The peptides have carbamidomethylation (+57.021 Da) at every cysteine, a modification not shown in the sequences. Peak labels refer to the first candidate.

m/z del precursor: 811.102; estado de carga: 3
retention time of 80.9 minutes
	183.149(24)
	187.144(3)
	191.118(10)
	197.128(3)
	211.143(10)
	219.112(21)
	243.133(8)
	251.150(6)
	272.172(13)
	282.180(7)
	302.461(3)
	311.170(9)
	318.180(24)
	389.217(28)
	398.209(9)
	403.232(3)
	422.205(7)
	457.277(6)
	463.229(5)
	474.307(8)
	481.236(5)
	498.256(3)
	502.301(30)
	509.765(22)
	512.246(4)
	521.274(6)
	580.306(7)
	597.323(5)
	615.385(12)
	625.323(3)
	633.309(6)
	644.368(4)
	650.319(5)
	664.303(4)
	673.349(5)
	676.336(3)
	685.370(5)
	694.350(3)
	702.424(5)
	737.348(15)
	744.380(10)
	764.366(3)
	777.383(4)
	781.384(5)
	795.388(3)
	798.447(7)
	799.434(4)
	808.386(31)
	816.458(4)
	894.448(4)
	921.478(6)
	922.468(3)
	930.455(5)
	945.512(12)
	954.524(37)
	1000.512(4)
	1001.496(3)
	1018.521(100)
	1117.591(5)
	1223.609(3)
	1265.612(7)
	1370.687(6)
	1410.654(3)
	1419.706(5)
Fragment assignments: 422.205 y3, 521.274 y4, 650.319 y5, 737.348 y6, 808.386 y7, 921.478 y8, 1018.521 y9, 509.765 y9++, 1117.591 y10, 1419.706 y13, 219.112 b2, 318.180 b3, 389.217 b4, 502.301 b5, 615.385 b6, 702.424 b7, 816.458 b8, 457.277 y4-CH4SO, 673.349 y6-CH4SO, 954.524 y9-CH4SO, 1000.512 y9-H2O, 1001.496 y9-NH3, 798.447 b8-H2O, 799.434 b8-NH3, 191.118 a2, 474.307 a5, 183.149 int PI-CO, 197.128 int PV, 211.143 int PI, 282.180 int PIA, 311.170 int NPV, 498.256 int PIASE, 597.323 int PIASEV
Top candidate: AFVAIISNPVNSTVPIASEVM[+15.9949]QK (prob. 0.99)
Chemical formula: C108H179N27O34S
Calculated mass: 2430.2828 Da
Backbone bonds with an ion: 16 of 22
Source protein: Malate dehydrogenase (A0A7M7Q803)
Location: 138-160
Organism: Nasonia vitripennis
Order not shown by the fragments: A1-F2, P9-V10, N11-T13, M21-K23

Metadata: The sample was obtained from Nasonia vitripennis. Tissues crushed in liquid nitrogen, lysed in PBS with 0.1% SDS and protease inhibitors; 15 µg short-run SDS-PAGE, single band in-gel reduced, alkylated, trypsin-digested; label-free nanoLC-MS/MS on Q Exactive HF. The peptides result from digestion with trypsin. Mass spectrometer: Q Exactive HF.